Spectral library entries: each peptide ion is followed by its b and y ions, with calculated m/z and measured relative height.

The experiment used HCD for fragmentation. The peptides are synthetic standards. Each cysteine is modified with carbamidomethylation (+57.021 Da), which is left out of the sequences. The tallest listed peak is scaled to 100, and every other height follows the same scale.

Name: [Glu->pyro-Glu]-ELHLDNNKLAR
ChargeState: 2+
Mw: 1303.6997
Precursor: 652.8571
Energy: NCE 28
m/z (Th)	Relative intensity	label
175.1190	18.0	y1+
225.1234	1.0	b2+
246.1561	15.0	y2+
359.2401	14.0	y3+
362.1823	100.0	b3+
472.2696	5.0	y8++
475.2664	24.0	b4+
487.3351	8.0	y4+
540.7991	74.0	y9++
590.2933	27.0	b5+
597.3411	1.0	y10++
601.3780	9.0	y5+
704.3362	6.0	b6+
715.4210	31.0	y6+
818.3792	3.0	b7+
830.4479	61.0	y7+
943.5320	39.0	y8+
946.4741	5.0	b8+
1059.5582	3.0	b9+
1080.5908	1.0	y9+
1130.5953	5.0	b10+
END

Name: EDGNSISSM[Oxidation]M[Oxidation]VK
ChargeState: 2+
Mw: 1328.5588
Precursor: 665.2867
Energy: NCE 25
m/z (Th)	Relative intensity	label
147.1128	6.0	y1+
245.0768	4.0	b2+
246.1812	2.0	y2+
302.0983	2.0	b3+
393.2166	3.0	y3+
416.1412	6.0	b4+
503.1732	6.0	b5+
540.2520	5.0	y4+
543.2519	3.0	y10++
616.2573	5.0	b6+
627.2841	20.0	y5+
714.3161	100.0	y6+
827.4001	25.0	y7+
914.4322	21.0	y8+
1028.4751	3.0	y9+
1085.4966	5.0	y10+
END

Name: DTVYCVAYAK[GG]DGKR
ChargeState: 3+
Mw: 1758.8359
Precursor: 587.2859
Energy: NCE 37
m/z (Th)	Relative intensity	label
175.1190	27.0	y1+
217.0819	31.0	b2+
303.2139	2.0	y2+
316.1503	5.0	b3+
360.2354	45.0	y3+
394.7223	6.0	y6++
475.2623	20.0	y4+
476.2540	15.0	y7++
511.7725	17.0	y8++
561.3067	11.0	y9++
641.3221	15.0	y10++
717.4002	27.0	y5+
722.8537	9.0	y11++
788.4373	61.0	y6+
951.5007	67.0	y7+
1022.5378	100.0	y8+
1121.6062	40.0	y9+
1281.6368	11.0	y10+
END

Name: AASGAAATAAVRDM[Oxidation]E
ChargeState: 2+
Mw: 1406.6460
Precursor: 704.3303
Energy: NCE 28
m/z (Th)	Relative intensity	label
143.0815	12.0	b2+
148.0604	2.0	y1+
230.1135	8.0	b3+
287.1350	31.0	b4+
295.0958	3.0	y2+
358.1721	54.0	b5+
410.1228	5.0	y3+
429.2092	42.0	b6+
454.7108	2.0	y8++
490.2293	1.0	y9++
500.2463	24.0	b7+
557.2860	2.0	b13++
561.2664	1.0	y11++
566.2239	32.0	y4+
601.2940	16.0	b8+
630.8037	2.0	b14++
633.2932	5.0	y13++
665.2923	27.0	y5+
668.8117	2.0	y14++
672.3311	19.0	b9+
736.3294	50.0	y6+
743.3682	12.0	b10+
807.3665	65.0	y7+
842.4366	3.0	b11+
908.4142	100.0	y8+
979.4513	89.0	y9+
998.5378	6.0	b12+
1050.4884	70.0	y10+
1113.5647	2.0	b13+
1121.5255	13.0	y11+
1178.5470	10.0	y12+
1265.5791	6.0	y13+
END

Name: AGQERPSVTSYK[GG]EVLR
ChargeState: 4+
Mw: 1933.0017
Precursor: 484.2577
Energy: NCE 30
m/z (Th)	Relative intensity	label
129.0659	28.0	b2+
175.1190	28.0	y1+
257.1244	4.0	b3+
271.6377	4.0	b5++
288.2030	29.0	y2+
379.7296	22.0	y5++
387.2714	40.0	y3+
413.2143	5.0	b8++
461.2613	27.0	y6++
463.7382	4.0	b9++
464.9209	2.0	y11+++
504.7773	15.0	y7++
507.2542	3.0	b10++
516.3140	100.0	y4+
542.2681	7.0	b5+
555.3011	17.0	y8++
559.9688	15.0	y13+++
587.3040	2.0	b15+++
588.7858	3.0	b11++
602.6550	30.0	y14+++
621.6622	32.0	y15+++
648.3513	2.0	y10++
696.8777	7.0	y11++
726.3529	7.0	b7+
758.4519	39.0	y5+
774.9283	2.0	y12++
825.4213	8.0	b8+
839.4496	6.0	y13++
921.5153	14.0	y6+
926.4690	3.0	b9+
1008.5472	15.0	y7+
1013.5010	6.0	b10+
1109.5950	6.0	y8+
END

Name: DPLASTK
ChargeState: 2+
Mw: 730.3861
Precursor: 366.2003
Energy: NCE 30
m/z (Th)	Relative intensity	label
147.1128	47.0	y1+
213.0870	27.0	b2+
248.1605	30.0	y2+
308.6869	64.0	y6++
326.1711	10.0	b3+
335.1925	44.0	y3+
397.2082	2.0	b4+
406.2296	100.0	y4+
519.3137	83.0	y5+
616.3665	10.0	y6+
END

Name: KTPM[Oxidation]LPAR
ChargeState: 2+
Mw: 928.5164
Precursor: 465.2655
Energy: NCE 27
m/z (Th)	Relative intensity	label
230.1499	17.0	b2+
343.2088	4.0	y3+
350.6942	100.0	y6++
401.2180	13.0	y7++
603.3283	4.0	y5+
700.3810	83.0	y6+
801.4287	17.0	y7+
END

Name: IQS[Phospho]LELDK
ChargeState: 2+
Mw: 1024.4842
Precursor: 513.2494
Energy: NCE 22
m/z (Th)	Relative intensity	label
147.1128	12.0	y1+
242.1499	55.0	b2+
262.1397	12.0	y2+
375.2238	17.0	y3+
409.1483	6.0	b3+
456.7073	47.0	y7++
504.2664	20.0	y4+
617.3505	12.0	y5+
651.2750	8.0	b5+
764.3590	2.0	b6+
784.3488	100.0	y6+
879.3859	6.0	b7+
912.4074	19.0	y7+
END

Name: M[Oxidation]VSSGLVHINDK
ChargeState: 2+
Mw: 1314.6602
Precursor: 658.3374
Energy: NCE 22
m/z (Th)	Relative intensity	label
247.1111	28.6	b2+
626.3256	100.0	y5+
982.5316	14.3	y9+
1069.5636	42.8	y10+
END